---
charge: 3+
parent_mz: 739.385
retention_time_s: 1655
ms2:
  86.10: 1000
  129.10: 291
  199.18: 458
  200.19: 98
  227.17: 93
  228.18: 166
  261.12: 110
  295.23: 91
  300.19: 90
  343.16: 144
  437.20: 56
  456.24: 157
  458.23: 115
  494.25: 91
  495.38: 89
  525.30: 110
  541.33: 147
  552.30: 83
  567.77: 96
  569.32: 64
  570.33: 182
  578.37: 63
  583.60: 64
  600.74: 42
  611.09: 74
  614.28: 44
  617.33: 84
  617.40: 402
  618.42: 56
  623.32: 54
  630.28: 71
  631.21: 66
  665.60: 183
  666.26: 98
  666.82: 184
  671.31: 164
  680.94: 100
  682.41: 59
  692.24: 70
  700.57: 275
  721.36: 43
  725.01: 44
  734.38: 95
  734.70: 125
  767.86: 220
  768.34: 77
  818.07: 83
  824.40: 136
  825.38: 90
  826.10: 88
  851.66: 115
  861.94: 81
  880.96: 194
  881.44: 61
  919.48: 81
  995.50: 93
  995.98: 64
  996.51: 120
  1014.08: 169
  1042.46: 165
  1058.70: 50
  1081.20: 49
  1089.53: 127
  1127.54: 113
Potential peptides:
1) ILDNLISDLSC(cam)HVIEPSYK (confidence 0.90)
Monoisotopic mass: 2215.1195 Da
Intensity explained: 34%
Cleavages seen: 5 of 18
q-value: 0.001
From protein: Zona pellucida binding protein 2 (ZPBP2, F6XUY7)
Location: 185-203
Taxon: Equus caballus
Measured neutral mass: 2215.133 Da
Order taken from the database: D3-N4, S7-E15, P16-K19
Fragment assignments: 86.10: L/I immonium; 129.10: y1-H2O; 199.18: a2; 227.17: b2; 343.16: LDN internal; 456.24: b4; 494.25: y4; 552.30: b5-NH3; 682.41: b6; 767.86: y13++; 824.40: y14++; 861.94: b15++

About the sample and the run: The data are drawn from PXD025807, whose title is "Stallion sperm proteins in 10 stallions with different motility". Source species: Equus caballus. The sample: material: spermatozoa; method: reversed-phase UHPLC, positive ESI, Q-TOF, auto MS/MS, label-free. Proteolytic enzyme: trypsin. Ions fragmented via CID.